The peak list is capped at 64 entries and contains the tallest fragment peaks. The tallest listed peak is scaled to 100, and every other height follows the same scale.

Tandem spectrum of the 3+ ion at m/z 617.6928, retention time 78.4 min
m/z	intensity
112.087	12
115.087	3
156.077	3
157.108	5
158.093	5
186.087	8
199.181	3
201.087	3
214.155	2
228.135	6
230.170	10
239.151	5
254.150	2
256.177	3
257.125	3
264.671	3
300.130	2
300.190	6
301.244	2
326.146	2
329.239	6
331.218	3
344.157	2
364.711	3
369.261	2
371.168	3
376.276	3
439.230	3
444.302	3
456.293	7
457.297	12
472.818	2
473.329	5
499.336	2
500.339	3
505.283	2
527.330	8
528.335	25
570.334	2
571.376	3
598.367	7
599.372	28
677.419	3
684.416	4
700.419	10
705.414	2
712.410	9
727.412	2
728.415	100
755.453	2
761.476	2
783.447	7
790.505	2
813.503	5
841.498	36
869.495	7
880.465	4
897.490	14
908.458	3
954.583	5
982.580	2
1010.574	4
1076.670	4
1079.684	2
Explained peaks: -
Best candidate: no confident match
Measured neutral mass: 1850.057 Da

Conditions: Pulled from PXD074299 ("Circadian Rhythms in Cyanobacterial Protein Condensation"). Species: Synechococcus elongatus PCC 7942 = FACHB-805. Pellet and supernatant proteins chloroform-methanol extracted, trypsin digested, TMT labelled and fractionated; nano C18 Reprosil column, 180 min ACN gradient, Orbitrap Fusion Lumos DDA top20 HCD. Recorded for this sample: strain: PCC 7942; time: dusk; extract: insoluble pellet fraction. Cleavage enzyme: trypsin. The spectra come from Orbitrap Fusion Lumos, and fragmentation was by HCD.